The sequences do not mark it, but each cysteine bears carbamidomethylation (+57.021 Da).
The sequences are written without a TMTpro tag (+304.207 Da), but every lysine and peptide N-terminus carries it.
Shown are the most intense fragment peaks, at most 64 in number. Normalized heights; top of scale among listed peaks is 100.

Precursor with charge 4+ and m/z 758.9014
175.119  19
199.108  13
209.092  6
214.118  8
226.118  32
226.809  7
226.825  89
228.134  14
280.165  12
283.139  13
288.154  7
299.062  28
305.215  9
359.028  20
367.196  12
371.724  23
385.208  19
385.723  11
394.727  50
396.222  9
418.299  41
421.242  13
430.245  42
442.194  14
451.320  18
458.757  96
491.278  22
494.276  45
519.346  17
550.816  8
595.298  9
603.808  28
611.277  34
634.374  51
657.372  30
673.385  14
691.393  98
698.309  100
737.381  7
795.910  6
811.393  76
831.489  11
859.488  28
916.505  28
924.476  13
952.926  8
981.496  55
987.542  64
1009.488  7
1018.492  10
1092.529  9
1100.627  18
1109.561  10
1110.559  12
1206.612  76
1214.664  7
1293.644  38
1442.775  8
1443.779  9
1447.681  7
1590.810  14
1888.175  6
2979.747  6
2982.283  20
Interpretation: ITN(deam)GPAGALNVEPTVSPQGLLSFSSDR (firm, 99%)
Chemical formula: C126[13C]7H215N33[15N]2O45
Monoisotopic mass: 3031.5787 Da
Precursor error: -0.7 ppm
Backbone bonds with an ion: 19 of 26
Protein: Tol-Pal system protein TolB (tolB, Q6MRB2)
Location: 305-331
Organism: Bdellovibrio bacteriovorus
Order not fixed by the main ion series: P5-A6, V11-E12, P13-V15, F23-D26
Interpreted peaks: 175.12 [y1], 611.28 [y5], 698.31 [y6], 811.39 [y7], 924.48 [y8], 981.50 [y9], 1109.56 [y10], 1206.61 [y11], 603.81 [y11²⁺], 1293.64 [y12], 1590.81 [y15], 795.91 [y15²⁺], 418.30 [b1], 519.35 [b2], 634.37 [b3], 691.39 [b4], 859.49 [b6], 916.51 [b7], 987.54 [b8], 1100.63 [b9], 1214.66 [b10], 1442.78 [b12], 1092.53 [y10-NH3], 595.30 [y11-NH3²⁺], 673.39 [b4-H2O], 831.49 [a6], 199.11 [internal-PT], 214.12 [internal-NV], 226.12 [internal-PQ], 228.13 [internal-LN], 283.14 [internal-PQG], 288.15 [internal-TVS], 385.21 [internal-PTVS], 396.22 [internal-PQGL], 305.22 [intact tag], 1110.56 [y10+i], 1443.78 [b12+i]

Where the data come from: Enzymatic digestion was performed using trypsin. Note that the instrument was Orbitrap Fusion Lumos.